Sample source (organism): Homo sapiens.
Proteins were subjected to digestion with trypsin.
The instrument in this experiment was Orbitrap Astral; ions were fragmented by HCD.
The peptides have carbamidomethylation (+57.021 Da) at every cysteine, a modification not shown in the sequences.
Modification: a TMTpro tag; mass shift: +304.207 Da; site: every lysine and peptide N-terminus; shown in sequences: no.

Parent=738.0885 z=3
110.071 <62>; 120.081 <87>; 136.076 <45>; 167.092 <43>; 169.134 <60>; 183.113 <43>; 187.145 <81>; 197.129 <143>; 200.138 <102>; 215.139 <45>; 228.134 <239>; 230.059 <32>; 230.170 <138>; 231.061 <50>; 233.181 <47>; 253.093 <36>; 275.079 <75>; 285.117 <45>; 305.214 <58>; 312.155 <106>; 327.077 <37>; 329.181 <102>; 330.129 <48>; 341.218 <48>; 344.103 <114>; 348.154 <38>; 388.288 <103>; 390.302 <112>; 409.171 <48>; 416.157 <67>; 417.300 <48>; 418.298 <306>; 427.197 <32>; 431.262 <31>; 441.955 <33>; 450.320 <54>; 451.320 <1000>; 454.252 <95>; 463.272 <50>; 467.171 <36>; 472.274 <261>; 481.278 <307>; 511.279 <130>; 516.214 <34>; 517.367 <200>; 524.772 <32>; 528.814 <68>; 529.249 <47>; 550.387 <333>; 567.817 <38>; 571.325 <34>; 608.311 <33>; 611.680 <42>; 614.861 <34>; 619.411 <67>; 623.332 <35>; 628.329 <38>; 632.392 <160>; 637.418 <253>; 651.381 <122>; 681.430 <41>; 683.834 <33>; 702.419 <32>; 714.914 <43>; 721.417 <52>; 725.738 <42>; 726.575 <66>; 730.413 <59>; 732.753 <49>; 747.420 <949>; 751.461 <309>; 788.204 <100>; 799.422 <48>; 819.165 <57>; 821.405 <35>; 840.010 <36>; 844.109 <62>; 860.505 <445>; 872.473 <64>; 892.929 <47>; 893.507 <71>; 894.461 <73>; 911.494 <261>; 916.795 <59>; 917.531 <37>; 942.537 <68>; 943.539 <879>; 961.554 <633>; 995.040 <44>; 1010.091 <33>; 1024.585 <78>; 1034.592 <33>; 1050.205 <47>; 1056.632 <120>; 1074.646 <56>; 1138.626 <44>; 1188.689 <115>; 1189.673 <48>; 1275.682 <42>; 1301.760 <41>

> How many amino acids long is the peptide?
Peptide length = 14 residues.

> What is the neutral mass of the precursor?
Neutral mass = 3 × (m/z − 1.00728) = 2211.244 Da.

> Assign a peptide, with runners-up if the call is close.
#1 IVDDLTINLCNSVK (0.99)

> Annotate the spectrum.
int(LT-CO) (187.15), int(LT-H2O) (197.13), int(IN-CO) (200.14), int(LT) (215.14), int(IN) (228.13), int(DD) (231.06), int(CN) (275.08), intact tag (305.21), int(TIN) (329.18), int(VDD) (330.13), int(INL) (341.22), a1 (390.30), b1 (418.30), y1 (451.32), b2 (517.37), y2 (550.39), y3-H2O (619.41), b3 (632.39), y3 (637.42), b4 (747.42), y4 (751.46), b5 (860.51), y5-NH3 (894.46), y5 (911.49), b6-H2O (943.54), b6 (961.55), y6 (1024.59), b7-H2O (1056.63), b7 (1074.65), y7 (1138.63), b8 (1188.69), b9 (1301.76)

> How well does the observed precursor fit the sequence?
Referenced to the computed m/z of 738.0883, the error is +0.3 ppm.

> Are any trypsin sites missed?
Zero missed sites.

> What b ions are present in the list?
b1, b2, b3, b4, b5, b6, b7, b8 and b9.